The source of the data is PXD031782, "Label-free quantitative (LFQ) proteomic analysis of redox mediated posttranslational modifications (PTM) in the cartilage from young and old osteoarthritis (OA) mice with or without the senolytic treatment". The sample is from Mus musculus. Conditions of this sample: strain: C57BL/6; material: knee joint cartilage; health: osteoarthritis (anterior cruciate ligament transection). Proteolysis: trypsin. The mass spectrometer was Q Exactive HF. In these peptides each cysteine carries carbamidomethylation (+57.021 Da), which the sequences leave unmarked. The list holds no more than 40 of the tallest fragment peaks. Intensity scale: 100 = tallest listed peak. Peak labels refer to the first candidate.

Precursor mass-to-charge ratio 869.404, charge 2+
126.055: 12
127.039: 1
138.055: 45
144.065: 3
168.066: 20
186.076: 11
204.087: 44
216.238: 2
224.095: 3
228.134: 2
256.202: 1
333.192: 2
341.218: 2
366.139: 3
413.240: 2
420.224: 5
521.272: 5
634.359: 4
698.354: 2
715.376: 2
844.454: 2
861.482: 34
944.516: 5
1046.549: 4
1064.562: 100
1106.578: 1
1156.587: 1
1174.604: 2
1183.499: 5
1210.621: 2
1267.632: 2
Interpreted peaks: y2 (333.192) | y3 (420.224) | y4 (521.272) | y5 (634.359) | b2 (228.134) | b3 (341.218) | b6 (715.376) | b6-NH3 (698.354) | HexNAc fragment (138.055) | HexNAc fragment (144.065) | HexNAc-2H2O (168.066) | HexNAc-H2O (186.076) | HexNAc (204.087) | HexHexNAc (366.139) | Y0 (861.482) | Y1 (1064.562) | Y1+Fuc (1210.621) | Y2 (1267.632)
Best candidate: LN(+876.32)LTSWK
P(correct): 0.90
Modifications: an N-glycan of composition HexNAc2Hex2Fuc1 on N2; From protein: Myeloperoxidase (Mpo, P11247); Order not shown by the fragments: L1-N2